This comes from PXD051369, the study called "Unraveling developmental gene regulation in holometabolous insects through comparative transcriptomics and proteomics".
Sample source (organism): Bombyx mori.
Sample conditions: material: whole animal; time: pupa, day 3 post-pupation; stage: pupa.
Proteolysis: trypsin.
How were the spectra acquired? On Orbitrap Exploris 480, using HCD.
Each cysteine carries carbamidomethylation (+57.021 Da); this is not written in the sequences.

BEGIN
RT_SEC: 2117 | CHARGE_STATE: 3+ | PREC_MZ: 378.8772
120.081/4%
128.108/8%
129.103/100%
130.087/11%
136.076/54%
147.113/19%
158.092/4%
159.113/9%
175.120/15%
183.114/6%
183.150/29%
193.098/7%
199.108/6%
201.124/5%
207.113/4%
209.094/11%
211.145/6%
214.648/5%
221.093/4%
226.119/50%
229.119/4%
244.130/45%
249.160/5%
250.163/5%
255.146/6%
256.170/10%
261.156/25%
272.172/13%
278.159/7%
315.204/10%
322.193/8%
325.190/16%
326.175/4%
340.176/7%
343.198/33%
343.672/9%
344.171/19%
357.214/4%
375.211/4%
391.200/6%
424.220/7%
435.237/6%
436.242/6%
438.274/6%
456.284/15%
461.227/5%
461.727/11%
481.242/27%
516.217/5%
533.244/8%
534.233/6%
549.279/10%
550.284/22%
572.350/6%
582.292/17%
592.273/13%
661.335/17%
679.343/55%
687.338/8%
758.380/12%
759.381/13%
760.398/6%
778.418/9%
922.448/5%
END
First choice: LDKVPTGYNK [very strong, 99%]
Modified residues: none | Monoisotopic mass: 1133.6081 Da | Precursor mass error: +1.5 ppm | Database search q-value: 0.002 | From protein: Hemocytin (P98092) | Position in protein: 1596-1605 | Protein's organism: Bombyx mori | Measured neutral mass: 1133.610 Da
Peak identities: 147.113 -> y1, 261.156 -> y2, 424.220 -> y3, 481.242 -> y4, 582.292 -> y5, 679.343 -> y6, 340.176 -> y6²⁺, 778.418 -> y7, 229.119 -> b2, 357.214 -> b3, 456.284 -> b4, 129.103 -> y1-H2O, 130.087 -> y1-NH3, 244.130 -> y2-NH3, 661.335 -> y6-H2O, 760.398 -> y7-H2O, 438.274 -> b4-H2O, 201.124 -> a2, 343.198 -> DKV internal, 136.076 -> imm Y